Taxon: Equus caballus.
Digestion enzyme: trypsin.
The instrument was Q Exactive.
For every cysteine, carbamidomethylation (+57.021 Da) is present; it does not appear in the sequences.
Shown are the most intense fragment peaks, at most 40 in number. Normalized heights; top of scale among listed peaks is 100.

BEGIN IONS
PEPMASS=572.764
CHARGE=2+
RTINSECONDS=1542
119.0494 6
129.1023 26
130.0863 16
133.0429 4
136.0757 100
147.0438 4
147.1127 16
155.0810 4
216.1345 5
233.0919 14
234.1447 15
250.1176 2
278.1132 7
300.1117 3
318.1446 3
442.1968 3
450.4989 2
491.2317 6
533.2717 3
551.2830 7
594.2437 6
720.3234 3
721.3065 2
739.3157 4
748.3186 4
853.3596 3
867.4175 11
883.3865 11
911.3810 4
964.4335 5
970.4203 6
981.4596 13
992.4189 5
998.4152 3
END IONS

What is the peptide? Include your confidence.
YNCRPGYSK
Match confidence: very high
Lower-ranked matches: none found

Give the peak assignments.
136.0757: imm(Y)
129.1023: y1-H2O+
130.0863: y1-NH3+
147.1127: y1+
234.1447: y2+
981.4596: y8+
883.3865: a7+
867.4175: y7+
551.2830: y5+
278.1132: b2+
491.2317: y8++
594.2437: b4+
970.4203: a8+
216.1345: y2-H2O+
964.4335: y8-NH3+
911.3810: b7+
155.0810: internal PG
133.0429: imm(C(cam))
748.3186: b6+
998.4152: b8+
318.1446: internal PGY
720.3234: a6+
533.2717: y5-H2O+
250.1176: a2+

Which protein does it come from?
Complement component 4 binding protein alpha (C4BPA, A0A3Q2HVB6), residues 197 to 205.

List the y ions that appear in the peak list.
y1, y2, y5, y7 and y8.